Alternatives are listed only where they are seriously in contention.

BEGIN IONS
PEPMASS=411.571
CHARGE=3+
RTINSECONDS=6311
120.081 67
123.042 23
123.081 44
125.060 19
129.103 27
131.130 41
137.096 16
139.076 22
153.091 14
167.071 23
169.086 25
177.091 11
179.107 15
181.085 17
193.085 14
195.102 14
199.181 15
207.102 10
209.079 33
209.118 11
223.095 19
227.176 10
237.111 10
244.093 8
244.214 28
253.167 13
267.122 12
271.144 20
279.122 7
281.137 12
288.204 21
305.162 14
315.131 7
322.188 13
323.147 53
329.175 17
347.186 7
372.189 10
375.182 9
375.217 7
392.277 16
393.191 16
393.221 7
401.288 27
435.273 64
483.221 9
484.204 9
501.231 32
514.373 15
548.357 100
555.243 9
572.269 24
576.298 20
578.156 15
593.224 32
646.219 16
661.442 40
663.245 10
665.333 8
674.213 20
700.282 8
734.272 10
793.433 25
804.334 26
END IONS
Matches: {"KENEALLLRF": 0.99}
PTMs: none
Molecular formula: C56H93N15O16
Monoisotopic mass: 1231.6925 Da
Intensity explained: 30%
Cleavages seen: 6 of 9
Protein: Fermitin family homolog 2 (FERMT2, Q96AC1)
Position in protein: 265-274
Taxon: Homo sapiens
Precursor neutral mass: 1231.691 Da
Residues whose order the peaks leave open: K1-N3, R9-F10
Peak labels:
322.188: y2
435.273: y3
548.357: y4
661.442: y5
372.189: b3
501.231: b4
572.269: b5
305.162: y2-NH3
483.221: b4-H2O
484.204: b4-NH3
555.243: b5-NH3
315.131: NEA internal
120.081: immonium F

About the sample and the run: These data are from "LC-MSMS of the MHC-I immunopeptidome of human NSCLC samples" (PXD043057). In terms of species, the sample is from Homo sapiens. Sample details: material: lung tumor tissue; clinical group: non-small cell lung carcinoma; extract: MHC class I immunoprecipitation (W6/32), eluted peptides. The spectra come from peptides that were not subjected to protease digestion. The data come from orbitrap.